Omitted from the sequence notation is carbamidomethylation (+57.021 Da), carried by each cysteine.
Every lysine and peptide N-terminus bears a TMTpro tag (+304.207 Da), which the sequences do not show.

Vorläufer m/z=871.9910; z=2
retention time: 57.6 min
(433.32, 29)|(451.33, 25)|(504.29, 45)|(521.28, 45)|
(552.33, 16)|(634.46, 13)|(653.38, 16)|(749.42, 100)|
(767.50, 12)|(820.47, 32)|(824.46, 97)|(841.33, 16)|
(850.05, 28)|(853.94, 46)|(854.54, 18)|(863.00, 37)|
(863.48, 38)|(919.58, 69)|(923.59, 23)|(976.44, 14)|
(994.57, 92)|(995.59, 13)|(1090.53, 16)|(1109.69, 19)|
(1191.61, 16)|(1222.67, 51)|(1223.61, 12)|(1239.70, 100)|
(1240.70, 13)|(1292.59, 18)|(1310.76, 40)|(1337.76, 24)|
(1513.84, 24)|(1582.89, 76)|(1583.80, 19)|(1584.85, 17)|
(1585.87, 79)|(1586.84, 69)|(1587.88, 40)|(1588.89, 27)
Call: QAPPTQAQLDTLR
Certainty: 40%
Observed mass: 1741.967 Da
Assignments: y11 = 1239.70 | y12 = 1310.76 | b1 = 433.32 | b8-17 = 1109.69 | b10-17 = 1337.76 | y4 or b2 = 504.29 | b9-17 or y11-17 = 1222.67 | p-18(2+) = 863.48 | y11 iso1 = 1240.70

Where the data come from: The sample material stems from Streptomyces formicae. Proteins were digested with trypsin. Mass spectrometer Orbitrap Eclipse, fragmentation CID. Fragments were measured at unit resolution, so match them within 0.5 m/z.